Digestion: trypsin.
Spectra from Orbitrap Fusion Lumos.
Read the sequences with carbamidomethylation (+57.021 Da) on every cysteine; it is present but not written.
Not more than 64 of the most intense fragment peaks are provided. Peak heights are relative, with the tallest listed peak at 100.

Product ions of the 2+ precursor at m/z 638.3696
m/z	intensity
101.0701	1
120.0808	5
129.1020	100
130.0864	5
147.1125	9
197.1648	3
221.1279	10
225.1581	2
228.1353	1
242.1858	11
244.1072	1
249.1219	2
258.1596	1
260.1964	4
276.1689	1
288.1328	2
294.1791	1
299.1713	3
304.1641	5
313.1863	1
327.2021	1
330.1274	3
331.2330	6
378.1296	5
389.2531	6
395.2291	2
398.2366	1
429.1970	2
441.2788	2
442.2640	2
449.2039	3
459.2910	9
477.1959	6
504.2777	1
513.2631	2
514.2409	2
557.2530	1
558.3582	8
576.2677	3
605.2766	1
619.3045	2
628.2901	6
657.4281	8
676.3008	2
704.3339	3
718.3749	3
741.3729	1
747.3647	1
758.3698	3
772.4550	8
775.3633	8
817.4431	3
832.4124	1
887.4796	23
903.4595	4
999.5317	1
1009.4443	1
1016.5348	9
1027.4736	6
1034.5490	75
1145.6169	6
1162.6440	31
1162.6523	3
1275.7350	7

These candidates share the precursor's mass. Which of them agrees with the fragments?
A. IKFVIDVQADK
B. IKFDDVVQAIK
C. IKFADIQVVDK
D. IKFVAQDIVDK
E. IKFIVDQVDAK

The peptide is IKFDDVVQAIK (B).

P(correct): 99%
Labelled peaks:
- imm(Q), 101.0701
- imm(F), 120.0808
- y1-H2O+, 129.1020
- y1-NH3+, 130.0864
- y1+, 147.1125
- b2-NH3+, 225.1581
- VQ internal, 228.1353
- b2+, 242.1858
- y2+, 260.1964
- KF internal, 276.1689
- VQA internal, 299.1713
- QAI internal, 313.1863
- VVQ internal, 327.2021
- DDV internal, 330.1274
- y3+, 331.2330
- FDD internal, 378.1296
- b3+, 389.2531
- VVQA internal, 398.2366
- DDVV internal, 429.1970
- y4-H2O+, 441.2788
- y4-NH3+, 442.2640
- y4+, 459.2910
- FDDV internal, 477.1959
- b4+, 504.2777
- y5+, 558.3582
- b5+, 619.3045
- y6+, 657.4281
- b6+, 718.3749
- y7+, 772.4550
- b7+, 817.4431
- y8+, 887.4796
- b9+, 1016.5348
- y9+, 1034.5490
- y10-NH3+, 1145.6169
- y10+, 1162.6440
- prec+, 1275.7350